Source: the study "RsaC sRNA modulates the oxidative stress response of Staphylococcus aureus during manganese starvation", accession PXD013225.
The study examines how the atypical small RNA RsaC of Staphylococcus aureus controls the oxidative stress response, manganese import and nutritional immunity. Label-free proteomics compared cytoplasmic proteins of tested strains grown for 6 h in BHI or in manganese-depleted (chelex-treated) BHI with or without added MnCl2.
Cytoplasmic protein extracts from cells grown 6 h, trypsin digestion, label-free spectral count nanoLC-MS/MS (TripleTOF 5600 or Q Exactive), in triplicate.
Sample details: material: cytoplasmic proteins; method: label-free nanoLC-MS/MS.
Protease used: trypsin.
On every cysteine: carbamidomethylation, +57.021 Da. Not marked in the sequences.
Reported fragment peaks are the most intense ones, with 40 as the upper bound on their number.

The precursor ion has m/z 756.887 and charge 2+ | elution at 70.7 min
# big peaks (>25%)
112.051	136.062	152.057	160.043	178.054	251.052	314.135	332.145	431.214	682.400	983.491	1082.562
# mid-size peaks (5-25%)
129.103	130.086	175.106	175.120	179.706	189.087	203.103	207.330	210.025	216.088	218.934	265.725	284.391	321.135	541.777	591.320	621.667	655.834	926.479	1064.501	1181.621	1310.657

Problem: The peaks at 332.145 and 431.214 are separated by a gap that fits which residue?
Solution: The gap is 99.069, which matches valine (V), residue mass 99.068.

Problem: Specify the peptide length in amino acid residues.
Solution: The peptide has 14 residues.

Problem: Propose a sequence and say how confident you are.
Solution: TTEVVGEDHVTGIR
Probability: 99%

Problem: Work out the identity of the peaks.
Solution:
175.12,y1
682.40,y6
926.48,y8
983.49,y9
1082.56,y10
541.78,y10^2
1181.62,y11
591.32,y11^2
1310.66,y12
655.83,y12^2
203.10,b2
332.15,b3
431.21,b4
314.14,b3-18
175.11,a2

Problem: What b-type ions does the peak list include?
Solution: b2, b3 and b4.

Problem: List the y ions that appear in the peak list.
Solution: y1, y6, y8, y9, y10, y11 and y12.